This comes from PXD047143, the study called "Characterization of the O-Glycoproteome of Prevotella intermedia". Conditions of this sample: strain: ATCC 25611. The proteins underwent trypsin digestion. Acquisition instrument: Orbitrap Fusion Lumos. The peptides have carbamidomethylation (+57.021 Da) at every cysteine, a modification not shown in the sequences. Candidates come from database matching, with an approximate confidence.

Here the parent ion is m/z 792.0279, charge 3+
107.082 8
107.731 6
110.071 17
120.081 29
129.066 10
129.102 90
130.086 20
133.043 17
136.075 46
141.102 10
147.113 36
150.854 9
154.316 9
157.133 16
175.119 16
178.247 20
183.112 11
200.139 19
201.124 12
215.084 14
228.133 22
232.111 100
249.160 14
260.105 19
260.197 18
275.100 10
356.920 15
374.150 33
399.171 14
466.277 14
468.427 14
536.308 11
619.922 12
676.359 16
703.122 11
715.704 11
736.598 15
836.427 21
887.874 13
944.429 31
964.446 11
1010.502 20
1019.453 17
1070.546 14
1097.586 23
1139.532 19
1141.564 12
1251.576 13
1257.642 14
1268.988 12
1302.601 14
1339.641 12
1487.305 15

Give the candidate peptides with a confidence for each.
- CVNIIENNDYEGCKEEFLK | 99%

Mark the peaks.
120.08: immonium F
129.10: y1-H2O
130.09: y1-NH3
133.04: a1
136.08: immonium Y
147.11: y1
200.14: int. NI-CO
228.13: int. NI
232.11: a2
260.11: b2
260.20: y2
374.15: b3
536.31: y4
887.87: y14++
944.43: y15++
1010.50: y8
1139.53: y9
1302.60: y10

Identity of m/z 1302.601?
The ion y10 accounts for m/z 1302.601: the last 10 residues (YEGCKEEFLK), charge 1+.

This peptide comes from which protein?
Protein translocase subunit SecA (secA, A0A0T7APW0), residues 855 to 873.